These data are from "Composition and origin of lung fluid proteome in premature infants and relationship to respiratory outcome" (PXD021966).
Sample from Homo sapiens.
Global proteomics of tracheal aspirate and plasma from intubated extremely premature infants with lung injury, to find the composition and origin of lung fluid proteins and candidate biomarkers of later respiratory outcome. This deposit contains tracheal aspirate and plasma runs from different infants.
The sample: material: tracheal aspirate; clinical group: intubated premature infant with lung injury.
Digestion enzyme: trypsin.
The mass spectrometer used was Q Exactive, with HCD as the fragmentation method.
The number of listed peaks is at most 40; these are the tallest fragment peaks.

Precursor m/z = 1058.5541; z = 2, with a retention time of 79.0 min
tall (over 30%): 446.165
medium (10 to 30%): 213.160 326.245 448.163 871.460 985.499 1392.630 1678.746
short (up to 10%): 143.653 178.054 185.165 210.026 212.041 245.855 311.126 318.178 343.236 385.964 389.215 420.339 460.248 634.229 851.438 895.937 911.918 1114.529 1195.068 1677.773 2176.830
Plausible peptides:
* IVLIGDLDYENPSNLAAGNK (99%)
Molecular formula: C93H150N24O32 | Error: +4.2 ppm | Bonds covered: 10 of 19 | Species: Homo sapiens | Precursor neutral mass: 2115.094 Da
What each peak is:
mz,ion
185.165,a2
213.160,b2
318.178,y3
326.245,b3
389.215,y4
460.248,y5
871.460,y9
895.937,y17++
985.499,y10
1114.529,y11
1392.630,y13
1677.773,y16